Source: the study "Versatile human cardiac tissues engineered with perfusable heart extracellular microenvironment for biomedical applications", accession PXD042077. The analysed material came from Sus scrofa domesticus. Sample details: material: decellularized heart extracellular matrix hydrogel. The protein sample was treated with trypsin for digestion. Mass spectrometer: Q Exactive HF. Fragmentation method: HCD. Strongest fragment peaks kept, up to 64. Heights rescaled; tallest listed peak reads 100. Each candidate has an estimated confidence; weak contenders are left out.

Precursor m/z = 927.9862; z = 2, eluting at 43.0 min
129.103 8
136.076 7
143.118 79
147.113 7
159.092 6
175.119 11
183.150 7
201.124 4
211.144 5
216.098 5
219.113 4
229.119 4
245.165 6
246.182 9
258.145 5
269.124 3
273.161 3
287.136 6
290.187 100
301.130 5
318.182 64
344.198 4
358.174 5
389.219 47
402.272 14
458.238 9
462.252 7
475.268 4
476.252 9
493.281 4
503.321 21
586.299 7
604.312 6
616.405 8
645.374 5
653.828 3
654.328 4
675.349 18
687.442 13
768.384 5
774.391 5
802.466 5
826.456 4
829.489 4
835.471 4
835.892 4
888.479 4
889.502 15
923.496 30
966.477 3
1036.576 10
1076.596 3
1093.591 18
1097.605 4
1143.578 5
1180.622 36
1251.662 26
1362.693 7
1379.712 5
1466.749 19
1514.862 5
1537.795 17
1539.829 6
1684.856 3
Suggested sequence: [Carbamidomethyl]-IFASQASGFSDALTGVVK, high
Modified residues: carbamidomethylation on the N-terminus; Theoretical neutral mass: 1853.9523 Da; Precursor error: +3.0 ppm; Matched intensity: 78%; Backbone bonds with an ion: 16 of 17; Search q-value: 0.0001; Neutral mass: 1853.958 Da
Annotation:
- 129.103: y1-H2O
- 143.118: a1
- 147.113: y1
- 216.098: internal SQ
- 219.113: internal FA
- 246.182: y2
- 258.145: internal TGV
- 269.124: internal ASQ-H2O
- 287.136: internal ASQ
- 290.187: a2
- 318.182: b2
- 358.174: internal ASQA
- 389.219: b3
- 402.272: y4
- 458.238: b4-H2O
- 476.252: b4
- 503.321: y5
- 586.299: b5-H2O
- 604.312: b5
- 616.405: y6
- 675.349: b6
- 687.442: y7
- 802.466: y8
- 889.502: y9
- 966.477: b9
- 1036.576: y10
- 1093.591: y11
- 1180.622: y12
- 1251.662: y13
- 1362.693: y14-NH3
- 1379.712: y14
- 1466.749: y15
- 1537.795: y16
- 1684.856: y17